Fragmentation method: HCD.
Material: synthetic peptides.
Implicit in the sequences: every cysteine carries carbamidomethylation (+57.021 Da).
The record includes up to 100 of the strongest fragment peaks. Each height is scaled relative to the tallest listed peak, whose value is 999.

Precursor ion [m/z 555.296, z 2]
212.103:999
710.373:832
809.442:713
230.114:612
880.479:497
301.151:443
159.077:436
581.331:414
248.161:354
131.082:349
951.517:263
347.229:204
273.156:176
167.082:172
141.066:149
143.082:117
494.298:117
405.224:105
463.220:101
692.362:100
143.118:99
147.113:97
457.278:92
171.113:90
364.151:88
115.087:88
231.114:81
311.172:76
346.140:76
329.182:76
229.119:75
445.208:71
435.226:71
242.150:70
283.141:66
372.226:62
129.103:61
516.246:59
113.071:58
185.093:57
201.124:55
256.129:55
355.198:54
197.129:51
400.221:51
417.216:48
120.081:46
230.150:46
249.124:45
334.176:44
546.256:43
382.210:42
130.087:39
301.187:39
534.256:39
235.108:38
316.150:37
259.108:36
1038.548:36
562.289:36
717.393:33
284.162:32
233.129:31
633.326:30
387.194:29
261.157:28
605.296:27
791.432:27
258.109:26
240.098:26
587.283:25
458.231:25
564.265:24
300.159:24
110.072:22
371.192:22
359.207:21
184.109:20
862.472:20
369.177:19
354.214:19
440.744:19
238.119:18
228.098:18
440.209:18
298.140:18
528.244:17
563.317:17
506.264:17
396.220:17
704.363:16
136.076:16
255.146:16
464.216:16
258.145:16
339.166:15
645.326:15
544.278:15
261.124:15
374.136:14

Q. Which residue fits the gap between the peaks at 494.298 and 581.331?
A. Gap: 87.033 | Match: serine (S) | Residue mass: 87.032

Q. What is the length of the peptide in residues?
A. 11 residues in total.

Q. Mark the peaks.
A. 147.113 y1 | 248.161 y2 | 347.229 y3 | 494.298 y4 | 581.331 y5 | 710.373 y6 | 809.442 y7 | 405.224 y7²⁺ | 880.479 y8 | 440.744 y8²⁺ | 951.517 y9 | 1038.548 y10 | 159.077 b2 | 230.114 b3 | 301.151 b4 | 400.221 b5 | 129.103 y1-H2O | 130.087 y1-NH3 | 230.150 y2-H2O | 563.317 y5-H2O | 692.362 y6-H2O | 791.432 y7-H2O | 396.220 y7-H2O²⁺ | 862.472 y8-H2O | 141.066 b2-H2O | 212.103 b3-H2O | 283.141 b4-H2O | 382.210 b5-H2O | 131.082 a2 | 273.156 a4 | 372.226 a5 | 115.087 internal-AA-CO | 143.082 internal-AA | 143.118 internal-AV-CO | 171.113 internal-AV | 201.124 internal-VT | 229.119 internal-VE | 235.108 internal-SF | 242.150 internal-AAV | 298.140 internal-VES-H2O | 316.150 internal-VES | 329.182 internal-SAAV | 334.176 internal-SFV | 346.140 internal-ESF-H2O | 364.151 internal-ESF | 371.192 internal-AAVE | 435.226 internal-SFVT | 463.220 internal-VESF | 120.081 immonium F

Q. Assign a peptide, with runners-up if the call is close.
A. ASAAVESFVTK (confidence 99%)

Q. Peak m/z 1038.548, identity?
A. The peak at m/z 1038.548 is assigned to y10, which represents the last 10 residues (SAAVESFVTK), charge 1+.

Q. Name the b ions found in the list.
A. b2, b3, b4 and b5.